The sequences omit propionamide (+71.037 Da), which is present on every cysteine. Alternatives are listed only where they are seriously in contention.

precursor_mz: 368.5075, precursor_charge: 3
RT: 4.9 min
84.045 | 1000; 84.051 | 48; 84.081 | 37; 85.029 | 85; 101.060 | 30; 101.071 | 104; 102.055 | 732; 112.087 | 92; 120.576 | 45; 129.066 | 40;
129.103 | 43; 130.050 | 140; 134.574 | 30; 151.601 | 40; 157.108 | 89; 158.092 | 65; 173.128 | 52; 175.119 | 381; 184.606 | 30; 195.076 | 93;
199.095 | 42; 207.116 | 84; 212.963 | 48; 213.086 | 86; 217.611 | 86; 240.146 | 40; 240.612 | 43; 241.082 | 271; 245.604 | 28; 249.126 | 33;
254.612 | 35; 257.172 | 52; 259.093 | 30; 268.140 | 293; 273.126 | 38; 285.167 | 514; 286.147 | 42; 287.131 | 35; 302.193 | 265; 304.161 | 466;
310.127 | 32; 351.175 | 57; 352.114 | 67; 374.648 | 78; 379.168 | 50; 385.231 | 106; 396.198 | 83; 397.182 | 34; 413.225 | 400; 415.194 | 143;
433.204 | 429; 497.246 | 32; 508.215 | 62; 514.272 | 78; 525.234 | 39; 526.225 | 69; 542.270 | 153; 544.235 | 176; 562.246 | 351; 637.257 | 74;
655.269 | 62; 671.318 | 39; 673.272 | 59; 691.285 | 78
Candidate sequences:
1. RQQEEEER (confidence 0.99)
Calculated mass: 1102.5003 Da
Share of listed intensity explained: 74%
Precursor neutral mass: 1102.501 Da
Order taken from the database: R1-Q2
Peaks accounted for:
84.045 | 1000 imm. E-H2O; 84.051 | 48 unassigned; 84.081 | 37 unassigned; 85.029 | 85 unassigned; 101.060 | 30 unassigned; 101.071 | 104 imm. Q; 102.055 | 732 imm. E; 112.087 | 92 imm. R-NH3; 120.576 | 45 unassigned; 129.066 | 40 unassigned;
129.103 | 43 unassigned; 130.050 | 140 unassigned; 134.574 | 30 b2-NH3++; 151.601 | 40 unassigned; 157.108 | 89 y1-H2O; 158.092 | 65 y1-NH3; 173.128 | 52 unassigned; 175.119 | 381 y1; 184.606 | 30 unassigned; 195.076 | 93 unassigned;
199.095 | 42 unassigned; 207.116 | 84 b3++; 212.963 | 48 unassigned; 213.086 | 86 unassigned; 217.611 | 86 unassigned; 240.146 | 40 unassigned; 240.612 | 43 unassigned; 241.082 | 271 int(EE-H2O); 245.604 | 28 unassigned; 249.126 | 33 unassigned;
254.612 | 35 unassigned; 257.172 | 52 a2; 259.093 | 30 int(EE); 268.140 | 293 b2-NH3; 273.126 | 38 unassigned; 285.167 | 514 b2; 286.147 | 42 unassigned; 287.131 | 35 y2-NH3; 302.193 | 265 unassigned; 304.161 | 466 y2;
310.127 | 32 unassigned; 351.175 | 57 unassigned; 352.114 | 67 unassigned; 374.648 | 78 unassigned; 379.168 | 50 unassigned; 385.231 | 106 a3; 396.198 | 83 b3-NH3; 397.182 | 34 unassigned; 413.225 | 400 b3; 415.194 | 143 y3-H2O;
433.204 | 429 y3; 497.246 | 32 unassigned; 508.215 | 62 unassigned; 514.272 | 78 a4; 525.234 | 39 unassigned; 526.225 | 69 unassigned; 542.270 | 153 b4; 544.235 | 176 y4-H2O; 562.246 | 351 y4; 637.257 | 74 unassigned;
655.269 | 62 unassigned; 671.318 | 39 unassigned; 673.272 | 59 y5-H2O; 691.285 | 78 y5

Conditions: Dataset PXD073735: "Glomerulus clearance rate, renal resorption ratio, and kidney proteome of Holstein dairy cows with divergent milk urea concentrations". In terms of species, the sample is from Bos taurus. Sample conditions: strain: German Holstein; material: kidney cortex and medulla; medium: total mixed ration, 15% crude protein. Protease: trypsin. Measured on Q Exactive HF.